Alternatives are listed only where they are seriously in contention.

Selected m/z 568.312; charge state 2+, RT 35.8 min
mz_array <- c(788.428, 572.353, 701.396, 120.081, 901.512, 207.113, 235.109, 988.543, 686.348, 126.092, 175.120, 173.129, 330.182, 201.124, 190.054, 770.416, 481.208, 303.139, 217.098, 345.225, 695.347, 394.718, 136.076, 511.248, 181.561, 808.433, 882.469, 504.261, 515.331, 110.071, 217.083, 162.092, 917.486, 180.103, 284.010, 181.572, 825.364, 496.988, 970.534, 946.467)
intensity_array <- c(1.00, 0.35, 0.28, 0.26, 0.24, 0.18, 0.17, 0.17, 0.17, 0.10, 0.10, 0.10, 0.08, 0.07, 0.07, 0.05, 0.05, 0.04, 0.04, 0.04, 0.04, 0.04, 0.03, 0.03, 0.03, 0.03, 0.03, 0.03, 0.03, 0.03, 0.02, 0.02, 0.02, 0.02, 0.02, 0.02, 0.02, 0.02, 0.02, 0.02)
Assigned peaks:
788.428 y6
572.353 y4
701.396 y5
120.081 F immonium
901.512 y7
207.113 a2
235.109 b2
988.543 y8
126.092 K(ac)-17 immonium
175.120 y1
173.129 internal SI-28
330.182 b3-18
201.124 internal SI
770.416 y6-18
217.098 b2-18
345.225 y2
394.718 y6^2
515.331 y3
217.083 internal SE
970.534 y8-18
Top hit: FSISEGK(ac)K(ac)R
Confidence: 90%
PTMs: acetylation on K7 and acetylation on K8
Elemental formula: C50H82N14O16
Theoretical neutral mass: 1134.6033 Da
Bond coverage: 8 of 8
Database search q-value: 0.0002
Taxon: Saccharomyces cerevisiae
Residues whose order the peaks leave open: none

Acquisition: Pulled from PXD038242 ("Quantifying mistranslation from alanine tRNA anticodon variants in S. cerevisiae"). The biological material was derived from Saccharomyces cerevisiae. Conditions of this sample: material: cells; medium: medium lacking leucine and uracil. Protein digestion was performed with trypsin. Measured on Orbitrap Eclipse (HCD).